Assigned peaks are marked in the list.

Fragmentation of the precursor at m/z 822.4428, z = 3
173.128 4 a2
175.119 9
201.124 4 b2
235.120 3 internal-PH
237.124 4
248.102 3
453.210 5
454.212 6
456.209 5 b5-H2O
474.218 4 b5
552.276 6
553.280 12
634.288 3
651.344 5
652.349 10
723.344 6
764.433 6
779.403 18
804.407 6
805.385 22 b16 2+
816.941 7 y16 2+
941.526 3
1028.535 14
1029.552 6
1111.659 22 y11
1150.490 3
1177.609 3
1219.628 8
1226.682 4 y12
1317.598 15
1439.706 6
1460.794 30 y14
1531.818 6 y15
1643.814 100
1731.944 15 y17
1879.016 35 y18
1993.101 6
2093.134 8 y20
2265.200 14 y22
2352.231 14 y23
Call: ISGDTIFVTAPHDPTGGIIGVNRK
Match confidence: almost certain, 99%
Other candidates: none close
Molecular formula: C109H177N31O34; Mass error: -0.3 ppm; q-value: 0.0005; Protein match: Clathrin heavy chain (NEMVEDRAFT_v1g163153, A7RVC0); Residues: 298-321; Taxon: Nematostella vectensis; Precursor neutral mass: 2464.307 Da; Residues whose order the peaks leave open: G3-D4, P11-H12, P14-G16, G17-K24

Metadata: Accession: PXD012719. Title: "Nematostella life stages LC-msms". Sample source (organism): Nematostella vectensis. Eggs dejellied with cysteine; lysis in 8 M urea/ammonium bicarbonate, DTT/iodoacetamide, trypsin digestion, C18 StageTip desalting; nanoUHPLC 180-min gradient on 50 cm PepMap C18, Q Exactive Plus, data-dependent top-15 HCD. The digesting enzyme was trypsin. Fragments with a clear isotope pattern were recalculated as singly charged ions.